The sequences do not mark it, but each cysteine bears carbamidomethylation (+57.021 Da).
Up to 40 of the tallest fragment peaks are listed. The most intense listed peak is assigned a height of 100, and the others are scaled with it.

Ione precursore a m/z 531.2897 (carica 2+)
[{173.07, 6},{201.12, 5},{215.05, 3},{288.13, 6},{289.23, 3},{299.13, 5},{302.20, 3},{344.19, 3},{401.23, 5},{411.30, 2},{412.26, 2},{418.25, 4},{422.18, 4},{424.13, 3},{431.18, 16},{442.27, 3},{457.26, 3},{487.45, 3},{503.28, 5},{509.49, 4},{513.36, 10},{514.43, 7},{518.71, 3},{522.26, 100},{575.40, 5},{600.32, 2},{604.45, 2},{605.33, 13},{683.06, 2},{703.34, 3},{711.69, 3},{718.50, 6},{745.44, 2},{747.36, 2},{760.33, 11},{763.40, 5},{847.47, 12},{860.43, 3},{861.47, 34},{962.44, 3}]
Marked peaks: y3 = 299.13, y4 = 412.26, y5 = 575.40, y5++ = 288.13, y6 = 703.34, y7 = 760.33, y8 = 861.47, y8++ = 431.18, b2 = 201.12, b3 = 302.20, b7 = 763.40, b7-H2O = 745.44, a2 = 173.07, precursor-H2O++ = 522.26
Putative peptide: SLTGQYLSGK[+8.0142] (prob. 0.99)
Mods: a heavy SILAC label on K10
Formula: C40[13C]6H76N10[15N]2O16
Protein match: UvrABC system protein A (uvrA, P63382)
Location: 586-595
Precursor neutral mass: 1060.565 Da

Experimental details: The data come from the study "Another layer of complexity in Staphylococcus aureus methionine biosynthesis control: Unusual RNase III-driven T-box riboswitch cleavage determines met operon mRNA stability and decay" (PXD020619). Sample source (organism): Staphylococcus aureus subsp. aureus str. Newman. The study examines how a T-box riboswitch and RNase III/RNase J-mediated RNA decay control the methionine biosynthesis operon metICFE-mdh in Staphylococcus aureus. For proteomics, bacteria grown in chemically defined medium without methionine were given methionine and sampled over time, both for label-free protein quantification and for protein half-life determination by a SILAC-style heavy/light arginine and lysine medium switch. The digestion used trypsin. Fragmentation by CID. Fragment tolerance: 0.5 m/z.